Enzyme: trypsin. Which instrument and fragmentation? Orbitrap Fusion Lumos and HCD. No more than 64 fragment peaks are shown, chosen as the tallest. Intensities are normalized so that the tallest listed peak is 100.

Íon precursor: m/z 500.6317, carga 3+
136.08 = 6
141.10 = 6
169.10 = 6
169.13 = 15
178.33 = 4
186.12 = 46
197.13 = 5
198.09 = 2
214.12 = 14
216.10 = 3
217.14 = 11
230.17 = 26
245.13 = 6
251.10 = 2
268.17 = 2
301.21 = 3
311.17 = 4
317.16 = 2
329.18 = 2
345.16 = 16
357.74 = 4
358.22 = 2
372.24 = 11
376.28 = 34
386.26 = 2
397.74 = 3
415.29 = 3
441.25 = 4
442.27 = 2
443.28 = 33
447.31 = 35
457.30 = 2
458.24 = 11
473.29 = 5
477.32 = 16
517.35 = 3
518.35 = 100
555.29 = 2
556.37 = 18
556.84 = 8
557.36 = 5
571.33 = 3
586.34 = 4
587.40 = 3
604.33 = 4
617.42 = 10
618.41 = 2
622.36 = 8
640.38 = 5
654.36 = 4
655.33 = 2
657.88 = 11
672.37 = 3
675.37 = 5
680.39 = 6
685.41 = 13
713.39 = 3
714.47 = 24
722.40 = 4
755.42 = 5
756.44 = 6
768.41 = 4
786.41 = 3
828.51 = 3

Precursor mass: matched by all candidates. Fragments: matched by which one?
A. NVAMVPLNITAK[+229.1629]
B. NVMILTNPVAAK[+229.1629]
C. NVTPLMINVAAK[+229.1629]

Answer: B, NVMILTNPVAAK[+229.1629].

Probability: 99%
Peak assignments: internal-PV-28 at 169.13 | a2 at 186.12 | internal-PV at 197.13 | internal-TN-18 at 198.09 | b2 at 214.12 | internal-TN at 216.10 | internal-MI-28 at 217.14 | whole tag at 230.17 | internal-MI at 245.13 | internal-PVA at 268.17 | internal-NPV at 311.17 | a3 at 317.16 | internal-LTN at 329.18 | b3 at 345.16 | y5^2+ at 357.74 | internal-MIL at 358.22 | y1 at 376.28 | y2 at 447.31 | b4 at 458.24 | y3 at 518.35 | b5 at 571.33 | y4 at 617.42 | b6-18 at 654.36 | b6 at 672.37 | y5 at 714.47 | b7-18 at 768.41 | b7 at 786.41 | y6 at 828.51